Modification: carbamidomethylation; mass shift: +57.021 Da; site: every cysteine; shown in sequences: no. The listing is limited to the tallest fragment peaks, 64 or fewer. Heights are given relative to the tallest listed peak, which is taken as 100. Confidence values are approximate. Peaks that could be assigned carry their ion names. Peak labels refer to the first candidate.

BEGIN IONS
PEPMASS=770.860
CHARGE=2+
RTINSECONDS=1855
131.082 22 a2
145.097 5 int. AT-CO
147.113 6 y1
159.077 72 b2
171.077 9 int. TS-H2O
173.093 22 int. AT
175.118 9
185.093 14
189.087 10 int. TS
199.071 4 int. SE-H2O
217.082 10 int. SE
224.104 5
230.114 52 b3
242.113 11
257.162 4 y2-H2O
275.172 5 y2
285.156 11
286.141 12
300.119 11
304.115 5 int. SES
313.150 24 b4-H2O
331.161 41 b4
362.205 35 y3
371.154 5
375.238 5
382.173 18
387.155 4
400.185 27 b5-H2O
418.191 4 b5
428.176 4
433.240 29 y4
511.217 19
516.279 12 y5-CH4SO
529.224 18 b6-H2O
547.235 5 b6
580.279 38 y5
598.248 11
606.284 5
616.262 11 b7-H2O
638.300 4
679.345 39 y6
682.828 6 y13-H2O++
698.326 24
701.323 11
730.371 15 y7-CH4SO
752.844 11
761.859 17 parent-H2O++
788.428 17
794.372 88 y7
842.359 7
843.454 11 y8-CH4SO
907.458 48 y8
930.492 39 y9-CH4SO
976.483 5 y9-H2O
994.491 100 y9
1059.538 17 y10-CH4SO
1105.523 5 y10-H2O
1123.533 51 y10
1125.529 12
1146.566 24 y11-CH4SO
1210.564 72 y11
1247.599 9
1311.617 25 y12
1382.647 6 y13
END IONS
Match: SAATSESLDVM[Oxidation]ASQK
ID confidence: very high
Molecular formula: C61H105N17O27S | Protein: Myelin basic protein (MBP, P02686) | Residues the ladder does not order: S1-A2

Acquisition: The sample originates from Homo sapiens. The fragmentation method was HCD.